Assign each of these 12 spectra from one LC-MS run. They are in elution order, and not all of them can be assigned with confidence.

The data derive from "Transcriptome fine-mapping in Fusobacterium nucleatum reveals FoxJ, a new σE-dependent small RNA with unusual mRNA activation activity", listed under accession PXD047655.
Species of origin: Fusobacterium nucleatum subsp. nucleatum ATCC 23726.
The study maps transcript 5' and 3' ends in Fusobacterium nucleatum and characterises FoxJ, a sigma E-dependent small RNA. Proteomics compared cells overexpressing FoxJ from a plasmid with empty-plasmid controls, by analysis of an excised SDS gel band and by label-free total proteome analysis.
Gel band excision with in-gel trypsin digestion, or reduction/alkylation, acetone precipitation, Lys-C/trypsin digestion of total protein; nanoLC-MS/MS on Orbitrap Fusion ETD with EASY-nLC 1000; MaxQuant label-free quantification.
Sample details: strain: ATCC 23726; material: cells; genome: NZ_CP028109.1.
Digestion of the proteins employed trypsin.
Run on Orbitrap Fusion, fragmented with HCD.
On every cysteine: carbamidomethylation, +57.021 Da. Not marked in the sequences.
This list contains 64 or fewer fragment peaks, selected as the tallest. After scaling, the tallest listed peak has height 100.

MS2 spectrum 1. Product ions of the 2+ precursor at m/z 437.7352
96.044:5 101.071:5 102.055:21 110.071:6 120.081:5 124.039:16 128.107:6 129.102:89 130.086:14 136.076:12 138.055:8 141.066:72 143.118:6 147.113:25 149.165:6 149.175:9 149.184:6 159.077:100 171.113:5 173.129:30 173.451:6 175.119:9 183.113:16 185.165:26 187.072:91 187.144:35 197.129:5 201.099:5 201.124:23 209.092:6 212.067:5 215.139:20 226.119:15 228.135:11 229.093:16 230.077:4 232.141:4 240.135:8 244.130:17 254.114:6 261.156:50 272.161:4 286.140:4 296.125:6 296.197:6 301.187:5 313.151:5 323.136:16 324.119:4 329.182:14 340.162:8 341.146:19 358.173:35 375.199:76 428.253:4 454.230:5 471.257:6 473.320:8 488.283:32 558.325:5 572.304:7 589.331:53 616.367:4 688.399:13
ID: GEVTINNK (very high, 99%)
Calculated monoisotopic mass: 873.4556 Da | Error: +0.3 ppm | Source protein: Outer membrane autotransporter barrel domain protein (HMPREF0397_1639, D5REK4) | Position in protein: 2980-2987 | Order taken from the database: G1-E2
Fragment assignments: 102.06: immonium E; 129.10: y1-H2O; 130.09: y1-NH3; 147.11: y1; 159.08: a2; 173.13: int(VT-CO); 183.11: int(VT-H2O); 187.07: b2; 187.14: int(TI-CO); 197.13: int(TI-H2O); 201.10: int(NN-CO); 201.12: int(VT); 215.14: int(TI); 228.14: int(IN); 229.09: int(NN); 244.13: y2-NH3; 261.16: y2; 286.14: b3; 329.18: int(TIN); 358.17: y3-NH3; 375.20: y3; 428.25: int(VTIN); 471.26: y4-NH3; 488.28: y4; 572.30: y5-NH3; 589.33: y5; 688.40: y6

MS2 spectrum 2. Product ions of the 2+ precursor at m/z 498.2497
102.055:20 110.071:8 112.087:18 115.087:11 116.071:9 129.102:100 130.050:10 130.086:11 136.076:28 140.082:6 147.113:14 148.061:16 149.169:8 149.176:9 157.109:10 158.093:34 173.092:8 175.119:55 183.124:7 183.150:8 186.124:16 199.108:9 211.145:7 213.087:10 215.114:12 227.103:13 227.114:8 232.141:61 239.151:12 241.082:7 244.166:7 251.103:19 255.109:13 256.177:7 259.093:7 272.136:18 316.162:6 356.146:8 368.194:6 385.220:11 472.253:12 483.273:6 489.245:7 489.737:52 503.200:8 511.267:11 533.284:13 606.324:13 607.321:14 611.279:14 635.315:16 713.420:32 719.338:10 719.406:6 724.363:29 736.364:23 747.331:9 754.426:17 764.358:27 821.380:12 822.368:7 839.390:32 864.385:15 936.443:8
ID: RDLSYEGR (very high, 99%)
Calculated monoisotopic mass: 994.4832 Da | Error: +1.6 ppm | Source protein: Autotransporter beta-domain protein (HMPREF0397_2106, D5RFX1) | Position in protein: 315-322 | Order taken from the database: none
Fragment assignments: 102.06: immonium E; 112.09: immonium R-NH3; 136.08: immonium Y; 157.11: y1-H2O; 158.09: y1-NH3; 175.12: y1; 215.11: y2-NH3; 232.14: y2; 251.10: int(SY); 255.11: b2-NH3; 272.14: b2; 368.19: b3-NH3; 385.22: b3; 472.25: b4; 489.25: parent-H2O++; 489.74: parent-NH3++; 607.32: a5; 611.28: y5; 635.32: b5; 724.36: y6; 736.36: a6; 747.33: b6-NH3; 764.36: b6; 821.38: b7; 822.37: y7-NH3; 839.39: y7

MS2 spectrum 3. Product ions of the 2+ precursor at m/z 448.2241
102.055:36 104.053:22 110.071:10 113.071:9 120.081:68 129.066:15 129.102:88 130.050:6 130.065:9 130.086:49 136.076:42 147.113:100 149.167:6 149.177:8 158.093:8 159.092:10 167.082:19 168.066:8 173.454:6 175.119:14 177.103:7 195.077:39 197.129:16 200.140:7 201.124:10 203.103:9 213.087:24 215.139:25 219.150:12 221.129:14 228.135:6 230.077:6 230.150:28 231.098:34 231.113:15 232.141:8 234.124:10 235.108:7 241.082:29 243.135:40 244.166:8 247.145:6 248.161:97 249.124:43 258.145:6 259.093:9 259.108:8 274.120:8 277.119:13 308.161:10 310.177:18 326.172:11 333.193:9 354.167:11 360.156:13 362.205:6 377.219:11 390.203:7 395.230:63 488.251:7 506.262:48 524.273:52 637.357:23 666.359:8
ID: EEIEFTK (moderate, 70%); EELEFTK (very low, 25%)
The sequence fits with Ile and with Leu.
Fragment assignments, assuming the first: 102.06: a1; 120.08: immonium F; 129.10: y1-H2O; 130.09: y1-NH3; 147.11: y1; 215.14: int(EI-CO); 221.13: int(FT-CO); 230.15: y2-H2O; 231.10: a2; 231.11: int(FT-H2O); 241.08: b2-H2O; 243.14: int(EI); 248.16: y2; 249.12: int(FT); 259.09: b2; 259.11: int(EF-H2O); 277.12: int(EF); 310.18: y5-H2O++; 354.17: b3-H2O; 377.22: y3-H2O; 390.20: int(IEF); 395.23: y3; 506.26: y4-H2O; 524.27: y4; 637.36: y5

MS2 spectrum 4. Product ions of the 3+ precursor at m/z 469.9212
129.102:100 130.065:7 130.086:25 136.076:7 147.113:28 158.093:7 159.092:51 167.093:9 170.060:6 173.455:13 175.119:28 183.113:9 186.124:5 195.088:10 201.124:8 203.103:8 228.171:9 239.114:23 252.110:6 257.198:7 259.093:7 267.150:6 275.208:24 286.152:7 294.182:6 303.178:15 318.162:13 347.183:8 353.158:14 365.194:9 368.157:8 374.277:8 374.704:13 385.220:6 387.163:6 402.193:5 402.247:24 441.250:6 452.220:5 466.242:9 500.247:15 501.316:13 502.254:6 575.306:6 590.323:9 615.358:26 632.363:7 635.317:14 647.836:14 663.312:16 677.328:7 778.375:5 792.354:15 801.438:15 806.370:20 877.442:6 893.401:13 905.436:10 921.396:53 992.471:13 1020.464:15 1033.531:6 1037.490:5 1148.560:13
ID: LDDRYIEEVKK (very high, 98%)
Calculated monoisotopic mass: 1406.7405 Da | Error: +0.9 ppm | Source protein: Phosphoglucomutase/phosphomannomutase, alpha/beta/alpha domain II (pgm, D5RAG9) | Position in protein: 225-235 | Order taken from the database: D3-R4
Fragment assignments: 129.10: y1-H2O; 130.09: y1-NH3; 136.08: immonium Y; 147.11: y1; 201.12: a2; 257.20: y2-H2O; 275.21: y2; 374.28: y3; 500.25: b4; 590.32: y9++; 632.36: y5; 635.32: a5; 647.84: y10++; 663.31: b5; 877.44: a7; 905.44: b7
Probable second peptide in the scan: THNLHWNVVGAR, charge 3, m/z 468.58; its peaks: 175.12: y1; 239.11: b2; 303.18: y3; 353.16: b3; 402.25: y4; 466.24: b4; 501.32: y5; 615.36: y6; 801.44: y7

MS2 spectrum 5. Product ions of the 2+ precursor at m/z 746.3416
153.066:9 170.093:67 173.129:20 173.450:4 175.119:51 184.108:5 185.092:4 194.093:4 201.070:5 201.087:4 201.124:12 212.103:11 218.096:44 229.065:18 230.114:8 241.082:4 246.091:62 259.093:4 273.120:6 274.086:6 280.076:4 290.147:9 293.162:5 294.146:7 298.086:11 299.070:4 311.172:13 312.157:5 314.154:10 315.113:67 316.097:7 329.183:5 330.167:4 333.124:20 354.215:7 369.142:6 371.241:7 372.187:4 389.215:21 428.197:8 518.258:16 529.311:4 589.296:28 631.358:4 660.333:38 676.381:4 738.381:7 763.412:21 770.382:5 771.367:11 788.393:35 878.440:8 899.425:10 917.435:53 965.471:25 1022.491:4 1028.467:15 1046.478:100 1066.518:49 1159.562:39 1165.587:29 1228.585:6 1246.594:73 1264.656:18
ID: NMSIEEQAAEVDR (very high, 99%)
Calculated monoisotopic mass: 1490.6671 Da | Error: +1.0 ppm | Source protein: Inosine-5'-monophosphate dehydrogenase (guaB, D5RBF8) | Position in protein: 74-86 | Order taken from the database: N1-M2
Fragment assignments: 173.13: int(SI-CO); 175.12: y1; 201.09: int(AE); 201.12: int(SI); 218.10: a2; 229.07: b2-NH3; 241.08: int(EE-H2O); 246.09: b2; 259.09: int(EE); 273.12: y2-NH3; 290.15: y2; 312.16: int(SIE-H2O); 315.11: b3-H2O; 316.10: b3-NH3; 330.17: int(SIE); 333.12: b3; 372.19: y3-NH3; 389.22: y3; 428.20: b4-H2O; 518.26: y4; 589.30: y5; 660.33: y6; 770.38: y7-H2O; 771.37: y7-NH3; 788.39: y7; 899.43: y8-H2O; 917.44: y8; 1028.47: y9-H2O; 1046.48: y9; 1159.56: y10; 1228.59: y11-H2O; 1246.59: y11

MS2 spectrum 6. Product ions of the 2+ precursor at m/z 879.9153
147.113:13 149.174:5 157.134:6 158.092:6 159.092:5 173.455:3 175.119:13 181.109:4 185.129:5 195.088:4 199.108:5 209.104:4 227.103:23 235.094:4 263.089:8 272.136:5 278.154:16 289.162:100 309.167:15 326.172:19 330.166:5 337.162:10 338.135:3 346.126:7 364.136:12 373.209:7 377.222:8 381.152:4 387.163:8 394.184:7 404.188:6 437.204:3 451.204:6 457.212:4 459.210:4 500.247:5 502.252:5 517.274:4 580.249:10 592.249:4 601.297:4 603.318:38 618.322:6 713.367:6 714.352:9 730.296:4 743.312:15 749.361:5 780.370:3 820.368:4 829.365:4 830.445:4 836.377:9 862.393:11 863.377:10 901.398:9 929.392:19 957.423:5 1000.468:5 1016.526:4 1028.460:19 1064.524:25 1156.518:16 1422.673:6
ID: GAAHGGEYWVQPEVMK (very high, 99%)
Calculated monoisotopic mass: 1757.8195 Da | Error: -2.0 ppm | Source protein: BD-FAE-like domain-containing protein (HMPREF0397_0856, D5RCC1) | Position in protein: 289-304 | Order taken from the database: G1-A3, P12-E13
Fragment assignments: 147.11: y1; 159.09: immonium W; 278.15: y2; 309.17: a4; 326.17: int(PEV); 337.16: b4; 377.22: y3; 381.15: int(HGGE); 394.18: b5; 451.20: b6; 457.21: int(PEVM); 500.25: y8-NH3++; 580.25: b7; 603.32: y5; 713.37: y6-H2O; 714.35: y6-NH3; 743.31: b8; 780.37: y13++; 830.45: y7; 901.40: a9; 929.39: b9; 1000.47: a10; 1016.53: y8; 1028.46: b10; 1156.52: b11; 1422.67: y12

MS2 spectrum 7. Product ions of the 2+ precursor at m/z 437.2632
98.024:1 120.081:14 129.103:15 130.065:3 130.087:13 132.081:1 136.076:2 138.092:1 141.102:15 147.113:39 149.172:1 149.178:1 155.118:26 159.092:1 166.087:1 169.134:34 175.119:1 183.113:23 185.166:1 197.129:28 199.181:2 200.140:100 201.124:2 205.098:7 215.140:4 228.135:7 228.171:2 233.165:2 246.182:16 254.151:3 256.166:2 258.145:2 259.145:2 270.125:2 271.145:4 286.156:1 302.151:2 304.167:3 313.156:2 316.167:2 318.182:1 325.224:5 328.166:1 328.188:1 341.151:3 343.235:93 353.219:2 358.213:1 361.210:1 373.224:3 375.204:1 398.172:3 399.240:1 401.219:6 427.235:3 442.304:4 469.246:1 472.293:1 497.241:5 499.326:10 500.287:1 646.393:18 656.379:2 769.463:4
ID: NIFGVPVK (very high, 99%)
Calculated monoisotopic mass: 872.5120 Da | Error: -0.2 ppm | Order taken from the database: N1-I2
Fragment assignments: 120.08: immonium F; 129.10: y1-H2O; 130.09: y1-NH3; 147.11: y1; 169.13: int(VP-CO); 197.13: int(VP); 200.14: a2; 205.10: int(FG); 228.14: b2; 228.17: y2-H2O; 246.18: y2; 254.15: int(GVP); 304.17: int(FGV); 318.18: int(IFG); 325.22: y3-H2O; 343.24: y3; 353.22: int(GVPV); 375.20: b3; 401.22: int(FGVP); 442.30: y4; 499.33: y5; 646.39: y6

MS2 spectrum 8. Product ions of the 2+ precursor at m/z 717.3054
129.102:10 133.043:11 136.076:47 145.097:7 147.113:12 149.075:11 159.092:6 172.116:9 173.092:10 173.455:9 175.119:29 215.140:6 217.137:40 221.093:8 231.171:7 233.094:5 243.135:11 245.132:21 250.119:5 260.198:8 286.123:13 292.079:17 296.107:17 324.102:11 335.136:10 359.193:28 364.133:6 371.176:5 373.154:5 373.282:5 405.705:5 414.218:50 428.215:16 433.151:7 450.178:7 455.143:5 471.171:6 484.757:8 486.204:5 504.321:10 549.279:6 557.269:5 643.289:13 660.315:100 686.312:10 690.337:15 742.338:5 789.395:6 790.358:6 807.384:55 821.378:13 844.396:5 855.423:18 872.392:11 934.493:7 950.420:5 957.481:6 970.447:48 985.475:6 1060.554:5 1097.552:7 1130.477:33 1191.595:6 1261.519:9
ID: ATMCYFPLCDR (very high, 99%)
Calculated monoisotopic mass: 1432.5938 Da | Error: +1.7 ppm | Source protein: Peptidase S8/S53 domain-containing protein (HMPREF0397_1983, D5RFJ8) | Position in protein: 581-591 | Order taken from the database: A1-T2, P7-L8, C9-D10
Fragment assignments: 133.04: immonium C(cam); 136.08: immonium Y; 145.10: a2; 173.09: b2; 175.12: y1; 233.09: int(TM); 286.12: b3-H2O; 292.08: int(MC); 296.11: int(CY-CO); 324.10: int(CY); 371.18: int(PLC); 433.15: y3-NH3; 450.18: y3; 455.14: int(MCY); 471.17: int(CYF); 486.20: int(PLCD); 643.29: y5-NH3; 660.32: y5; 790.36: y6-NH3; 807.38: y6; 970.45: y7; 1130.48: y8; 1261.52: y9

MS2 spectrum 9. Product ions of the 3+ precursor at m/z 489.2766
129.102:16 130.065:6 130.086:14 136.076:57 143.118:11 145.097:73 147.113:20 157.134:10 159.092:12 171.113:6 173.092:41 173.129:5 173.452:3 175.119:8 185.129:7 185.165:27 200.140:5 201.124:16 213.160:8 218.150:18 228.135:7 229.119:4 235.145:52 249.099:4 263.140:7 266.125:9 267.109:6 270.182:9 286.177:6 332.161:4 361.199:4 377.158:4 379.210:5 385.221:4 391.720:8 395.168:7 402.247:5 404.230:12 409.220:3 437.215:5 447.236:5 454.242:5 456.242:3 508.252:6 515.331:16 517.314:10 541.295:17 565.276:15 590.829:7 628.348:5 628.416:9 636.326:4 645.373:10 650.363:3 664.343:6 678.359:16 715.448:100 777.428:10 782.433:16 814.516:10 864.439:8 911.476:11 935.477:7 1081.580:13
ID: TALVGLEHQLWAK (very high, 99%)
Calculated monoisotopic mass: 1464.8089 Da | Error: -0.6 ppm | Source protein: Autotransporter beta-domain protein (HMPREF0397_0697, D5RBW2) | Position in protein: 439-451 | Order taken from the database: T1-A2, G5-L6
Fragment assignments: 129.10: y1-H2O; 130.09: y1-NH3; 145.10: a2; 147.11: y1; 159.09: immonium W; 173.09: b2; 200.14: y2-H2O; 201.12: y2-NH3; 218.15: y2; 270.18: int(LVG); 286.18: b3; 377.16: int(EHQ-H2O); 379.21: int(HQL); 391.72: y6++; 395.17: int(EHQ); 404.23: y3; 437.22: int(GLEH); 447.24: y7-H2O++; 456.24: y7++; 508.25: int(LEHQ); 517.31: y4; 541.30: y9++; 590.83: y10++; 628.35: y5-NH3; 645.37: y5; 782.43: y6; 911.48: y7; 1081.58: y9
Probable second peptide in the scan: YVSILNLR, charge 2, m/z 489.29; its peaks: 175.12: y1; 263.14: b2; 402.25: y3; 515.33: y4; 628.42: y5; 715.45: y6; 814.52: y7

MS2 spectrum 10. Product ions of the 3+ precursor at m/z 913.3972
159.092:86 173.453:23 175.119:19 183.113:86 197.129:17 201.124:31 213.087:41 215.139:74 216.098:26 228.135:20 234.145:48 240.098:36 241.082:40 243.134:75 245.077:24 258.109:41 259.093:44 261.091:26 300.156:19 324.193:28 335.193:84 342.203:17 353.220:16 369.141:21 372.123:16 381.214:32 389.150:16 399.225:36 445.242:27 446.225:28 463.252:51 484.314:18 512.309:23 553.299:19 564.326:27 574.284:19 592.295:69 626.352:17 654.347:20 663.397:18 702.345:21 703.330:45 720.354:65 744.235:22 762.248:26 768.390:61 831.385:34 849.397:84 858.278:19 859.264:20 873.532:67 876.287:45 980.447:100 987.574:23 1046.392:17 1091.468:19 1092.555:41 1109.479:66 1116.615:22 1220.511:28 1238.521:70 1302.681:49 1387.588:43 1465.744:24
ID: ELVGINTGDDEEDIEEMEQEQTSK (very high, 99%)
Calculated monoisotopic mass: 2737.1760 Da | Error: -2.3 ppm | Source protein: Cell division protein SepF (HMPREF0397_0207, D5RAH2) | Position in protein: 9-32 | Order taken from the database: E1-L2, T7-D13, E16-M17, S23-K24
Fragment assignments: 215.14: a2; 216.10: int(NT); 228.14: int(IN); 234.15: y2; 240.10: int(EQ-H2O); 241.08: int(EE-H2O); 243.13: b2; 245.08: int(DE); 258.11: int(EQ); 259.09: int(EE); 261.09: int(EM); 324.19: b3-H2O; 335.19: y3; 342.20: b3; 381.21: b4-H2O; 389.15: int(MEQ); 399.23: b4; 445.24: y4-H2O; 446.23: y4-NH3; 463.25: y4; 484.31: a5; 512.31: b5; 574.28: y5-H2O; 592.30: y5; 626.35: b6; 702.35: y6-H2O; 703.33: y6-NH3; 720.35: y6; 831.39: y7-H2O; 849.40: y7; 1091.47: y9-H2O; 1109.48: y9; 1220.51: y10-H2O; 1238.52: y10; 1387.59: b13

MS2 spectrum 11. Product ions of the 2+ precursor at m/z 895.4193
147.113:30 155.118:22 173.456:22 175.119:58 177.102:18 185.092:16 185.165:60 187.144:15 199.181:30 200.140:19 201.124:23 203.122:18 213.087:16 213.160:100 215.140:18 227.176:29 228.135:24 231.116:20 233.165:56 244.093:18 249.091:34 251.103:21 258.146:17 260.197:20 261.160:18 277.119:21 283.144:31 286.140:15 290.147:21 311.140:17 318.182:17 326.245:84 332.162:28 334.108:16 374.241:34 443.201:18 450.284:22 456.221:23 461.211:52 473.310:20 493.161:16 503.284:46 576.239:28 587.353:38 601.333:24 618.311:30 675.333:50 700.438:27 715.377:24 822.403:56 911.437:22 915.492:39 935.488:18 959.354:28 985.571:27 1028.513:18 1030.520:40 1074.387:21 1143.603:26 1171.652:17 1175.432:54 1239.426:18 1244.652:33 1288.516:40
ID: VSYFENDIFGDGGLEK (high, 90%)
Calculated monoisotopic mass: 1788.8206 Da | Error: +1.9 ppm | Source protein: Peptidase S8/S53 domain-containing protein (HMPREF0397_0100, D5RA65) | Position in protein: 461-476 | Order taken from the database: V1-D7, G12-E15
Fragment assignments: 147.11: y1; 258.15: y2-H2O; 332.16: b3-H2O; 503.28: y5; 618.31: y6; 675.33: y7; 822.40: y8; 935.49: y9

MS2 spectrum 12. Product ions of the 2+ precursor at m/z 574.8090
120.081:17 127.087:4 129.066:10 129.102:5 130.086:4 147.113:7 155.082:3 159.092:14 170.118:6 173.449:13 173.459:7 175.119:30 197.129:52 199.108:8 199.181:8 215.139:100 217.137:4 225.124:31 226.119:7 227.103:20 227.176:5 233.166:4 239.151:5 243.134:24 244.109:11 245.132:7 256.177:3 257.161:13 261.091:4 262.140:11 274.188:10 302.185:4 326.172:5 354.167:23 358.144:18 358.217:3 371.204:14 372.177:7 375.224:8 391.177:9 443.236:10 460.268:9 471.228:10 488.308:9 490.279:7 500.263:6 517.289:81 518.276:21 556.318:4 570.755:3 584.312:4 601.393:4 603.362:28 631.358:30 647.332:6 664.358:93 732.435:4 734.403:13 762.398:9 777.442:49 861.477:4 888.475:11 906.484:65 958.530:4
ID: EIELFGWVR (very high, 99%)
Calculated monoisotopic mass: 1147.6026 Da | Error: +0.7 ppm | Source protein: Asparagine--tRNA ligase (asnS, Q8RH70) | Position in protein: 18-26 | Order taken from the database: E1-I2
Fragment assignments: 120.08: immonium F; 159.09: immonium W; 175.12: y1; 215.14: a2; 225.12: b2-H2O; 243.13: b2; 244.11: int(GW); 257.16: y2-NH3; 274.19: y2; 354.17: b3-H2O; 372.18: b3; 391.18: int(FGW); 443.24: y3-NH3; 460.27: y3; 500.26: y4-NH3; 517.29: y4; 647.33: y5-NH3; 664.36: y5; 777.44: y6; 888.48: y7-H2O; 906.48: y7
Probable second peptide in the scan: VRDFIMPEMILLDK, charge 3, m/z 573.98; its peaks: 147.11: y1; 256.18: b2; 262.14: y2; 371.20: b3; 375.22: y3; 488.31: y4; 518.28: b4; 601.39: y5; 631.36: b5; 732.44: y6; 762.40: b6; 861.48: y7; 958.53: y8